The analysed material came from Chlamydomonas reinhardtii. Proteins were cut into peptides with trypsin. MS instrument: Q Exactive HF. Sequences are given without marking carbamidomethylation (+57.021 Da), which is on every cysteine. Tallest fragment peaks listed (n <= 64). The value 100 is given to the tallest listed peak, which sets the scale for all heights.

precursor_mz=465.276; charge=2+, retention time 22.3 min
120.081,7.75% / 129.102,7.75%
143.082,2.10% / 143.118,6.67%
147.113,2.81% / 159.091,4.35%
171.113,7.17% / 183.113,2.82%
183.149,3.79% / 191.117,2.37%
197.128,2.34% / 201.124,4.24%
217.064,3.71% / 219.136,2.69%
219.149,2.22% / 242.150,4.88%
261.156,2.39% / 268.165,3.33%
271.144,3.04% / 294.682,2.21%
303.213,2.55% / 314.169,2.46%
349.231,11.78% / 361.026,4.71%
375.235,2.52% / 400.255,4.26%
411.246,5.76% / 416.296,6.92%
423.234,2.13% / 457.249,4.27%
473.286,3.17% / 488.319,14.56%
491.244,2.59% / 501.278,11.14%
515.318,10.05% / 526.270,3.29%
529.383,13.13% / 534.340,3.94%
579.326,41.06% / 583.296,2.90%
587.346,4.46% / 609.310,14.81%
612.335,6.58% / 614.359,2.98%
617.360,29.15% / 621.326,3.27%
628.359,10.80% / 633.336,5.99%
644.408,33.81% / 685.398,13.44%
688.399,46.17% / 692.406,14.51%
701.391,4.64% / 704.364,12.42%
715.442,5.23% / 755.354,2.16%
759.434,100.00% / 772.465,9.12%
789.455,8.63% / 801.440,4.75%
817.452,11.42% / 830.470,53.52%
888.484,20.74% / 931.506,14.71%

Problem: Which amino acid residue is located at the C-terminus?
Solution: Arginine [R].

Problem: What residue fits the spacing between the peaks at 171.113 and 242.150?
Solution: The difference is 71.037, which corresponds to alanine (A), residue mass 71.037.

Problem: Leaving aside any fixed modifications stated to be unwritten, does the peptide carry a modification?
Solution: No, there is none to report.

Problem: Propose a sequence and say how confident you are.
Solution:
#1 VAAAELLSR [99%]

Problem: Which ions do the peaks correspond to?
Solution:
759.434 y7
830.470 y8
688.399 y6
617.360 y5
488.319 y4
171.113 b2
143.118 a2
242.150 b3
375.235 y3
314.169 AEL internal

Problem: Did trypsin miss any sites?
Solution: Missed sites: 0.

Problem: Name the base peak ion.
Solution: mz=759.434; ion=y7; description=the last 7 residues (AAELLSR), charge 1+